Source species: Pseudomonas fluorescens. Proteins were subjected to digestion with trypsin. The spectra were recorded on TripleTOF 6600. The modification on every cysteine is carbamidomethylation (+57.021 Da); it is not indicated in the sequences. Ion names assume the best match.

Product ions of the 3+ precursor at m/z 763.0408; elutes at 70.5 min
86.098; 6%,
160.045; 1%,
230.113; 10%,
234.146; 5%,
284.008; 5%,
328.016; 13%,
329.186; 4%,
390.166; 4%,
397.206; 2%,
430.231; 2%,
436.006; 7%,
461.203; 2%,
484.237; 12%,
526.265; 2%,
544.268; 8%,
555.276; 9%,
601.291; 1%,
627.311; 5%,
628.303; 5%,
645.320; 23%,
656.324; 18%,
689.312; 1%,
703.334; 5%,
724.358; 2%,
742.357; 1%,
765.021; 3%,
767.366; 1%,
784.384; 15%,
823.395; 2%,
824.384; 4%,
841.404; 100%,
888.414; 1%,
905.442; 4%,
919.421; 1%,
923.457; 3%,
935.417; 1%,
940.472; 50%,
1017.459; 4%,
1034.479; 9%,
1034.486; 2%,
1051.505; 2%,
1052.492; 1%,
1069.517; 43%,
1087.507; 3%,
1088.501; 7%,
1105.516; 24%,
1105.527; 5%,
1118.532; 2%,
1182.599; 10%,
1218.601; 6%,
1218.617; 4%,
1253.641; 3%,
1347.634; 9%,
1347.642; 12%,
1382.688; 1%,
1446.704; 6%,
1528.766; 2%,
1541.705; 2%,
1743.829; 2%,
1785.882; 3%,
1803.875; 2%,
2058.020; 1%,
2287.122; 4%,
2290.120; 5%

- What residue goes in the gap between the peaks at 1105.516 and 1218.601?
  The distance between the peaks is 113.085, which fits the residue mass of leucine or isoleucine (L/I), 113.084.

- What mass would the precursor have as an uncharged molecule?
  2286.101 Da; that is (m/z − 1.00728) times 3.

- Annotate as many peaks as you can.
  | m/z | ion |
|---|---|
| 234.146 | y2 +SK |
| 397.206 | y3 +Y |
| 484.237 | y4 +S |
| 555.276 | y5 +A |
| 656.324 | y6 +T |
| 784.384 | y7 +Q |
| 841.404 | y8 +G |
| 940.472 | y9 +V |
| 1069.517 | y10 +E |
| 1182.599 | y11 +L |
| 1253.641 | y12 +A |
| 1382.688 | y13 +E |
| 1743.829 | y16 +TPY |
| 2058.020 | y19 +VTN |
| 230.113 | b2 +TQ |
| 329.186 | b3 +V |
| 430.231 | b4 +T |
| 544.268 | b5 +N |
| 645.320 | b6 +T |
| 905.442 | b8 +PY |
| 1034.479 | b9 +E |
| 1105.516 | b10 +A |
| 1218.601 | b11 +L |
| 1347.642 | b12 +E |
| 1446.704 | b13 +V |
| 1803.875 | b17 |
| 767.366 | y7-NH3 |
| 823.395 | y8-H2O |
| 824.384 | y8-NH3 |
| 923.457 | y9-NH3 |
| 1051.505 | y10-H2O |
| 1052.492 | y10-NH3 |
| 526.265 | b5-H2O |
| 628.303 | b6-NH3 |
| 724.358 | b7-H2O |
| 888.414 | b8-NH3 |
| 1017.459 | b9-NH3 |
| 1087.507 | b10-H2O |
| 1088.501 | b10-NH3 |
| 1785.882 | b17-H2O |
| 2287.122 | parent |
| 390.166 | internal PYE |
| 461.203 | internal PYEA |
| 703.334 | internal PYEALE |
| 86.098 | Imm-L/I |

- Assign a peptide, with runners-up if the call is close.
  TQVTNTPYEALEVGQTASYSK
Conf.: 99%
Other candidates: n/a